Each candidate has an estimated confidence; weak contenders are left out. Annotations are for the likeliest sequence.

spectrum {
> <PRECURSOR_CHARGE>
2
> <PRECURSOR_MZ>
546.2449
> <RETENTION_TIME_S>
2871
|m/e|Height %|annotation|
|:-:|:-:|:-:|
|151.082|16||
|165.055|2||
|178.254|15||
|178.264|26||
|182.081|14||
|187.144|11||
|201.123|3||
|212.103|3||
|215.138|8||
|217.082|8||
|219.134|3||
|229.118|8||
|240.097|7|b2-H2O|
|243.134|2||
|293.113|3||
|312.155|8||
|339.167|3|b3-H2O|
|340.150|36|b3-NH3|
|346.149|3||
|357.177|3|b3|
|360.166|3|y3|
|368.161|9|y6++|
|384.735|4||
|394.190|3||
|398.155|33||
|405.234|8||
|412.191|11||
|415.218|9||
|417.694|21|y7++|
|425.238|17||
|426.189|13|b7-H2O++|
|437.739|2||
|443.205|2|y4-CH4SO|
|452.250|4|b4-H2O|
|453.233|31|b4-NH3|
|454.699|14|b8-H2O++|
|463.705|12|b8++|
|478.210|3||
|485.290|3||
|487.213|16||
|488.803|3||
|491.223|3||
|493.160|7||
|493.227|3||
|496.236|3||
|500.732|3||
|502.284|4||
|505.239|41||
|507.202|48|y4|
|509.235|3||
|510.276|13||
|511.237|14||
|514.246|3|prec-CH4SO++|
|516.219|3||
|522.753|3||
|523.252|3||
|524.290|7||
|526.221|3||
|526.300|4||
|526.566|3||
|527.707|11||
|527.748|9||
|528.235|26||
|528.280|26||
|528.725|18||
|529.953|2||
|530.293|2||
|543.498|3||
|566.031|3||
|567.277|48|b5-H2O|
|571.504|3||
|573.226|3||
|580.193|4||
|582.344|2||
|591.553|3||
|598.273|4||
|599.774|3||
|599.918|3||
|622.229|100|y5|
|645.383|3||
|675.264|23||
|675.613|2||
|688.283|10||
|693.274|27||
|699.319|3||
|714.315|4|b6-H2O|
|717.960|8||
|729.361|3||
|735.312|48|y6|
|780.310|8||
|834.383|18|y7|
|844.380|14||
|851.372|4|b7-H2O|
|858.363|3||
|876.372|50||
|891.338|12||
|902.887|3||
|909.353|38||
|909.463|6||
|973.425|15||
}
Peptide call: QEVLDM[Oxidation]HGF
How sure: 0.99
Could also be: nothing close
Modified residues: oxidation on M6 | Mass error: -0.1 ppm | Bonds covered: 6 of 8 | Protein's organism: Homo sapiens | Order not shown by the fragments: Q1-E2, H7-G8
Probably co-isolated: DEM[Oxidation]TSLSEY, 2+, precursor 545.72. Ions: y1 at 182.081; y3 at 398.155; b4 at 493.160; y4 at 511.237; b5 at 580.193; y5 at 598.273; b6 at 693.274; y6 at 699.319; b7 at 780.310; b8 at 909.353

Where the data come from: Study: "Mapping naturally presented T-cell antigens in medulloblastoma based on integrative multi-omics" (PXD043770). Organism of origin: Homo sapiens. Recorded for this sample: material: brain tumor tissue; clinical group: medulloblastoma; extract: HLA class I immunoprecipitation (W6/32). No enzymatic digestion preceded the measurement of these peptides. The spectra come from Orbitrap Fusion Lumos, and fragmentation was by CID.